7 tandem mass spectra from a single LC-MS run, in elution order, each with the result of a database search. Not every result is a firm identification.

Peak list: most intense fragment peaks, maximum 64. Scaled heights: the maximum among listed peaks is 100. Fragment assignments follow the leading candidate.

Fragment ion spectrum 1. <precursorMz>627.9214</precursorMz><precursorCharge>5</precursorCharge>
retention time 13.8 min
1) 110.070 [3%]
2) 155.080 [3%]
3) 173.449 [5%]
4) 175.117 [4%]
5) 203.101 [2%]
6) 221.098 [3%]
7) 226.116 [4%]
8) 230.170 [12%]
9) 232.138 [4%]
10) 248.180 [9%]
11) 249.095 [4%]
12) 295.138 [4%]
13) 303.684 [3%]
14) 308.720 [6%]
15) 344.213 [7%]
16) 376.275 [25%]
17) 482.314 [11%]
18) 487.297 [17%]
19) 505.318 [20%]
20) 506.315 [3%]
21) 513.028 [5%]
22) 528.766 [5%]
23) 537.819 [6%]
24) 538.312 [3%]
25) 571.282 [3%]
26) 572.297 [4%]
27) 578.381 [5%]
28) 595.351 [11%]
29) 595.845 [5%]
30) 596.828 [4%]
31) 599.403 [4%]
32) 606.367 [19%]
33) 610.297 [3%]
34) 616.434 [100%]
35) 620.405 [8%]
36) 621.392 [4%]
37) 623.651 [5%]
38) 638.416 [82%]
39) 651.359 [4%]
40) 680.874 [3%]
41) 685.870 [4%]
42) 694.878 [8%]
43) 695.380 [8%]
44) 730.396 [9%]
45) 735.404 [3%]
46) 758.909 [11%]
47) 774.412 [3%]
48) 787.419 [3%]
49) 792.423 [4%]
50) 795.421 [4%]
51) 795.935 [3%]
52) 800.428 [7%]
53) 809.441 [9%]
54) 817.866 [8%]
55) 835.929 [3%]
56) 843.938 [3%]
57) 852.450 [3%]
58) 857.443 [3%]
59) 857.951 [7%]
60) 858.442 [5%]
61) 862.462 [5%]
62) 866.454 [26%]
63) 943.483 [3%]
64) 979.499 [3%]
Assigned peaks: 226.116 PGA internal | 230.170 intact tag | 303.684 y3++ | 344.213 b1 | 376.275 y1 | 487.297 b6++ | 505.318 y2 | 606.367 y3 | 651.359 b10++ | 685.870 b11-H2O++ | 694.878 b11++ | 695.380 b11++ 13C | 730.396 b12++ | 735.404 y4 | 758.909 b13++ | 774.412 y5-H2O | 792.423 y5 | 800.428 b14-H2O++ | 809.441 b14++ | 857.443 b15-H2O++ | 857.951 b15-NH3++ | 866.454 b15++ | 943.483 b17++
Shortlist:
1) (+229.16)-NAGGSK(+229.16)PSSGSAGTNPGASAGGN(+0.98)GETEK(+229.16), 85%
Cleavages seen: 14 of 27

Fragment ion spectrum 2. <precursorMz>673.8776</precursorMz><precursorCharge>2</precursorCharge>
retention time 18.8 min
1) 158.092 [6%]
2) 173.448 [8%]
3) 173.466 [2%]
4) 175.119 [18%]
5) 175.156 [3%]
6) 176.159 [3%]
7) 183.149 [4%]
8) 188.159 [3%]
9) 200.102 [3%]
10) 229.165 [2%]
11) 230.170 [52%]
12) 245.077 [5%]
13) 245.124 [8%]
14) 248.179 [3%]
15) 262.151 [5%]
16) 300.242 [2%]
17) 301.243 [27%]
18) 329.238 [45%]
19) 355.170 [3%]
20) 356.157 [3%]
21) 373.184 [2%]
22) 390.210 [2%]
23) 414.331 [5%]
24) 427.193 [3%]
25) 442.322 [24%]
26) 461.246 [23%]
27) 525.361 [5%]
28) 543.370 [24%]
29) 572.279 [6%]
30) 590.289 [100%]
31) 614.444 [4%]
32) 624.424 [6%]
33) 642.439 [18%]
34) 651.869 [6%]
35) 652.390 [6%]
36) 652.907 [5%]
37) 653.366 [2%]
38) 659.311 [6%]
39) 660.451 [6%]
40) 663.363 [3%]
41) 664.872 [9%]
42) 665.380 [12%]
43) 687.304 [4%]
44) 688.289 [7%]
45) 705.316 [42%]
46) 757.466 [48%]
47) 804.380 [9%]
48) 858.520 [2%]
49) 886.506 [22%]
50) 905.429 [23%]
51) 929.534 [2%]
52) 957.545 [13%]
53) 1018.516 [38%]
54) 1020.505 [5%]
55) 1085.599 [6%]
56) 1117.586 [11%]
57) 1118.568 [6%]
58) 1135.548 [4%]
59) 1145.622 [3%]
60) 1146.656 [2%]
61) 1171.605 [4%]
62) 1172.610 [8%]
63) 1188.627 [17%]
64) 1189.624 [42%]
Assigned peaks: 158.092 y1-NH3 | 175.119 y1 | 200.102 AQ internal | 230.170 intact tag | 245.077 N(+0.98)E internal | 245.124 y2-NH3 | 262.151 y2 | 301.243 a1 | 329.238 b1 | 373.184 y3-NH3 | 390.210 y3 | 414.331 a2 | 442.322 b2 | 461.246 y4 | 525.361 b3-H2O | 543.370 b3 | 572.279 y5-H2O | 590.289 y5 | 614.444 a4 | 624.424 b4-H2O | 642.439 b4 | 664.872 prec-H2O++ | 687.304 y6-H2O | 688.289 y6-NH3 | 705.316 y6 | 757.466 b5 | 804.380 y7 | 886.506 b6 | 905.429 y8 | 957.545 b7 | 1018.516 y9 | 1085.599 b8
Shortlist:
1) (+229.16)-VITVN(+0.98)EAQSR, 99%
Cleavages seen: 9 of 9

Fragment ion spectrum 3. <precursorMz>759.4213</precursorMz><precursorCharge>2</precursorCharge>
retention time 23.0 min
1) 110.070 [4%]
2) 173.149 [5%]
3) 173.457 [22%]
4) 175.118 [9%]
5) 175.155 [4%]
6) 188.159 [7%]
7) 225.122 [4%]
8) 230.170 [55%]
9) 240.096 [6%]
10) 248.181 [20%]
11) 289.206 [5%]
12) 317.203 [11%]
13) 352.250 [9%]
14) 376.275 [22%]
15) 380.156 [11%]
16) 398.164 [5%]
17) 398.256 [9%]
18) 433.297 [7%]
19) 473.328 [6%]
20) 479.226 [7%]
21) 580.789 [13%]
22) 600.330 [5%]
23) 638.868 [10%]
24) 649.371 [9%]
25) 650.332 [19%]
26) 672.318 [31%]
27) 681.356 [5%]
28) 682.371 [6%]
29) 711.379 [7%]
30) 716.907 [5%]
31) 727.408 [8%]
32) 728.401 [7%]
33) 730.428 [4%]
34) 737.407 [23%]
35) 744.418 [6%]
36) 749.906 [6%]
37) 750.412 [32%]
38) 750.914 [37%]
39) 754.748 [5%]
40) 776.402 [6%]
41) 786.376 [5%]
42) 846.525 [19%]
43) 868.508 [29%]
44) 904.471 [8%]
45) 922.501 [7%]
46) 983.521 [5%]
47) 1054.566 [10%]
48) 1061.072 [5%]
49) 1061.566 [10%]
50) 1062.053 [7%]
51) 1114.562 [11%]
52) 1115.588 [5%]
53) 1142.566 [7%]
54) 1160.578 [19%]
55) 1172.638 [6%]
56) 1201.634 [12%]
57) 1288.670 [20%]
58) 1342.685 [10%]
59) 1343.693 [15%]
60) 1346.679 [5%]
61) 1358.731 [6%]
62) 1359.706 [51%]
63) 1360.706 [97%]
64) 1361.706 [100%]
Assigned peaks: 230.170 intact tag | 289.206 a1 | 317.203 b1 | 376.275 y1 | 672.318 b4 | 750.412 prec-H2O++ | 750.914 prec-NH3++ | 846.525 y6 | 1054.566 y8 | 1142.566 b9 | 1201.634 y9
Shortlist:
1) (+229.16)-SFADNATALK(+229.16) with a sodium ion in place of a proton (+21.982 Da) (unlocalised), 60%

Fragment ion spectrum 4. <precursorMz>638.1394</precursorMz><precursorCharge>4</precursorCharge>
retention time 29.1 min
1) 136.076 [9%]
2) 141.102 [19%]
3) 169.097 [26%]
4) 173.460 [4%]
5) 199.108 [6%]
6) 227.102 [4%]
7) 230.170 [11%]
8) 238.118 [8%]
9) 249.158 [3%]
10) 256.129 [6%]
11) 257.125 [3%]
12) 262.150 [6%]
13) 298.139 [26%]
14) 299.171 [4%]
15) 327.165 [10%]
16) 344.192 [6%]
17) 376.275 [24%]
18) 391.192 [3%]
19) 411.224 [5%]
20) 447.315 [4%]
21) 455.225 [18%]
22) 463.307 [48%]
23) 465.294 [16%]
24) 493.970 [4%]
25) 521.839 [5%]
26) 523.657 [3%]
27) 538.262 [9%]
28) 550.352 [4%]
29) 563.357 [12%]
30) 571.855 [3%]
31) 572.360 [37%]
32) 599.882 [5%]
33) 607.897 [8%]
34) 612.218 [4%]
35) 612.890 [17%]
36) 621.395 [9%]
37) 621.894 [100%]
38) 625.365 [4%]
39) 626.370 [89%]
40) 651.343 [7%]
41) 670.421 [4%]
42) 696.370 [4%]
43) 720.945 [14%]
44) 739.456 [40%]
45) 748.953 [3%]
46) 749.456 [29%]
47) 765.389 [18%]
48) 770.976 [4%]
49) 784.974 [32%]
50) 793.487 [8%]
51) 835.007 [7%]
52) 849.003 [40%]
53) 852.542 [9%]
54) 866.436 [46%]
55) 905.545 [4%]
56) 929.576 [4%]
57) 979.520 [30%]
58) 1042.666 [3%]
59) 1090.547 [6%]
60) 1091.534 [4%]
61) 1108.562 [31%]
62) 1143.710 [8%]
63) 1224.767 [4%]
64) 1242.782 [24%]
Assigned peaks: 136.076 Y immonium | 199.108 PT internal | 230.170 intact tag | 238.118 PTG-H2O internal | 256.129 PTG internal | 257.125 GAQ internal | 327.165 PTGA internal | 376.275 y1 | 455.225 PTGAQ internal | 463.307 y2 | 465.294 b4++ | 521.839 b5++ | 563.357 b6-H2O++ | 572.360 b6++ | 612.890 b7-H2O++ | 621.894 b7++ | 626.370 y3 | 670.421 b8++ | 720.945 b9++ | 739.456 y4 | 749.456 b10++ | 784.974 b11++ | 849.003 b12++ | 852.542 y5 | 905.545 b13++ | 929.576 b4 | 1042.666 b5 | 1143.710 b6 | 1224.767 b7-H2O | 1242.782 b7
Shortlist:
1) (+229.16)-NK(+229.16)IDITVPTGAQIIYSK(+229.16) via the M+1 peak, 99%
Cleavages seen: 13 of 16 | From protein: 20 kDa chaperonin, chloroplastic (CPN20, O65282) | Organism: Arabidopsis thaliana

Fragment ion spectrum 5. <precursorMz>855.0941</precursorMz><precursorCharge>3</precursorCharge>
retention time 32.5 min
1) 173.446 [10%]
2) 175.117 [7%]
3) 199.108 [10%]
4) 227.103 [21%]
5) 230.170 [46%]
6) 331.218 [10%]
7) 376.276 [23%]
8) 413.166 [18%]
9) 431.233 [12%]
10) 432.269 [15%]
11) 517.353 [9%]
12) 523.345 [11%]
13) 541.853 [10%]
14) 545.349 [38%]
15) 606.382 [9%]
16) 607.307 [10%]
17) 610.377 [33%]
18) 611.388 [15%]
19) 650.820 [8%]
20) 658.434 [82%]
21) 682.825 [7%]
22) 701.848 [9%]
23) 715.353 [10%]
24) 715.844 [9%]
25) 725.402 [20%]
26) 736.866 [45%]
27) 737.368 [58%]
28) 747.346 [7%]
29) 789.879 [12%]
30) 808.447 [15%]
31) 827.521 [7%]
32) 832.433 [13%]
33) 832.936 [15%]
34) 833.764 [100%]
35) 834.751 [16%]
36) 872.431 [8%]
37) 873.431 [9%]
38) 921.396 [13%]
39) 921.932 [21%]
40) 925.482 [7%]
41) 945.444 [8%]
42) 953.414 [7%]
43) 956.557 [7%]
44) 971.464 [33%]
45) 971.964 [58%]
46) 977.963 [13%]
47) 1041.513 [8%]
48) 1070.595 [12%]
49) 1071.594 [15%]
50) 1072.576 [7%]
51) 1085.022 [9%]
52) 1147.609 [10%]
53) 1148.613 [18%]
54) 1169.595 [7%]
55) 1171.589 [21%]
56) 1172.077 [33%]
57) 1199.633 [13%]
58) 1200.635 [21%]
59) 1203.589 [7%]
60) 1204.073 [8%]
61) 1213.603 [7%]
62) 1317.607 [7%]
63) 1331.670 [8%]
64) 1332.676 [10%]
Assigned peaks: 230.170 intact tag | 331.218 b1 | 376.276 y1 | 413.166 PAED internal | 432.269 b2 | 517.353 a3 | 523.345 y2 | 545.349 b3 | 610.377 y3 | 650.820 y9-CH4SO++ | 658.434 b4 | 682.825 y9++ | 725.402 y4 | 747.346 y10++ | 833.764 prec-CH4SO+++ | 872.431 y5 | 1070.595 b8 | 1071.594 b8 13C | 1169.595 y8-CH4SO | 1199.633 b9
Shortlist:
1) (+229.16)-TTILPAEDEMPEIM(+15.99)DSFK(+229.16), carrying a sodium ion in place of a proton (+21.982 Da) at an undetermined site, 85%
From protein: Glutamate--glyoxylate aminotransferase 1 (GGAT1, Q9LR30) | Organism: Arabidopsis thaliana

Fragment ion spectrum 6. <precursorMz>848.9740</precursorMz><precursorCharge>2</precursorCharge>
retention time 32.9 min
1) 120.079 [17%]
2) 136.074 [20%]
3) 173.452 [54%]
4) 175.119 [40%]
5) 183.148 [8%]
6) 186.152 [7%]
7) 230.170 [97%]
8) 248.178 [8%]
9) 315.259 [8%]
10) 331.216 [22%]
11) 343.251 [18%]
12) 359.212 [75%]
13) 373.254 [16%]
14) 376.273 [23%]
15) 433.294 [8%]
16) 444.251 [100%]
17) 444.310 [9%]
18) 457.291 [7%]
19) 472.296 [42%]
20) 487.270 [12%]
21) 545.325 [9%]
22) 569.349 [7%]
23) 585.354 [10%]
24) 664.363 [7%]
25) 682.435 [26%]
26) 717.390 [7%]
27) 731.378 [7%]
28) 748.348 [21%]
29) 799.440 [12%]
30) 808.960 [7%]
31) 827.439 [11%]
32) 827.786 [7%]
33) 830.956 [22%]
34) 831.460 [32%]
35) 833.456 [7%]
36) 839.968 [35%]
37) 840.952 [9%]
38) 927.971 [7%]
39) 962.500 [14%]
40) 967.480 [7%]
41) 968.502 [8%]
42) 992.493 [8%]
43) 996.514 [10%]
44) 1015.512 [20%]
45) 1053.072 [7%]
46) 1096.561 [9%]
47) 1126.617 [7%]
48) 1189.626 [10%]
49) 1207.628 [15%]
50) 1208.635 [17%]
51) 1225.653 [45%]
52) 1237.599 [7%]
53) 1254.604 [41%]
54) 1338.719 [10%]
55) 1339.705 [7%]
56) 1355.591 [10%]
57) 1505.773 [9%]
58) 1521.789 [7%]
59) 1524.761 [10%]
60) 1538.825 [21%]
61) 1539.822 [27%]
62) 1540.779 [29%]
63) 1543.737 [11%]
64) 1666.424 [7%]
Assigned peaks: 120.079 F immonium | 136.074 Y immonium | 175.119 y1 | 331.216 a1 | 359.212 b1 | 373.254 y3 | 487.270 b2 | 717.390 y6-NH3 | 799.440 b5 | 962.500 b6 | 968.502 y8 | 1096.561 y9 | 1208.635 b8 | 1521.789 b11
Shortlist:
1) (+229.16)-EQIQAYVFDVVR via the M+1 peak, 90%
Cleavages seen: 9 of 11 | From protein: Hypersensitive-induced response protein 4 (HIR4, Q9FHM7) | Organism: Arabidopsis thaliana

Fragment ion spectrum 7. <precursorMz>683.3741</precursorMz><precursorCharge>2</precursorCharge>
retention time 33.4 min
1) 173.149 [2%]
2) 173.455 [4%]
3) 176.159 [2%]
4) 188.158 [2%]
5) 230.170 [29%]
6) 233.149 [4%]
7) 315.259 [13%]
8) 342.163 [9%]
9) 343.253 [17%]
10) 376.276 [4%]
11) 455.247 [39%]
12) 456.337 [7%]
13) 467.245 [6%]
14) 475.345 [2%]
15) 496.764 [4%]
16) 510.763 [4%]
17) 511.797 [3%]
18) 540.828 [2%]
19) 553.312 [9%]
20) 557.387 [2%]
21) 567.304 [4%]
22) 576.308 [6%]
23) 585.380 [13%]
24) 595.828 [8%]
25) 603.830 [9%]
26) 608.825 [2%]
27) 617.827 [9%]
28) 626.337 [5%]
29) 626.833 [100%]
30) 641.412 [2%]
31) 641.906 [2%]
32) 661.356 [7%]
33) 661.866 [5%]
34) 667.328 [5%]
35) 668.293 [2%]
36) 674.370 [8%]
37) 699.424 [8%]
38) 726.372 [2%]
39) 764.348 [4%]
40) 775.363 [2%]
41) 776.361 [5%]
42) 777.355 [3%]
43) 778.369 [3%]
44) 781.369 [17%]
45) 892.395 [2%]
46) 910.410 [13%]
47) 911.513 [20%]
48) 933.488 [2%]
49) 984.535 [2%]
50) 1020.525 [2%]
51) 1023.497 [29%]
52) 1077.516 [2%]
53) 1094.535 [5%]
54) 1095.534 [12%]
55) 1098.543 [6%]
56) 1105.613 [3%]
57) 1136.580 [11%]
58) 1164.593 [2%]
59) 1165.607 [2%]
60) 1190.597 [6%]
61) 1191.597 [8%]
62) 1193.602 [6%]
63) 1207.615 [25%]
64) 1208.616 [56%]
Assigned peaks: 230.170 intact tag | 233.149 y2 | 315.259 a1 | 343.253 b1 | 456.337 b2 | 557.387 a3 | 585.380 b3 | 667.328 y6 | 674.370 prec-H2O++ | 699.424 b4 | 764.348 y7-NH3 | 781.369 y7 | 892.395 y8-H2O | 910.410 y8 | 933.488 b6 | 1020.525 b7 | 1023.497 y9
Shortlist:
1) (+229.16)-IIENPDSLTL with a sodium ion in place of a proton (+21.982 Da); the site is not settled, 90%

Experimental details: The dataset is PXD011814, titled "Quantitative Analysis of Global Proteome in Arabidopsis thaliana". The sample material stems from Arabidopsis thaliana. The sample: material: seedling. The digest was prepared with trypsin. The mass spectrometer used was Q Exactive, with HCD as the fragmentation method.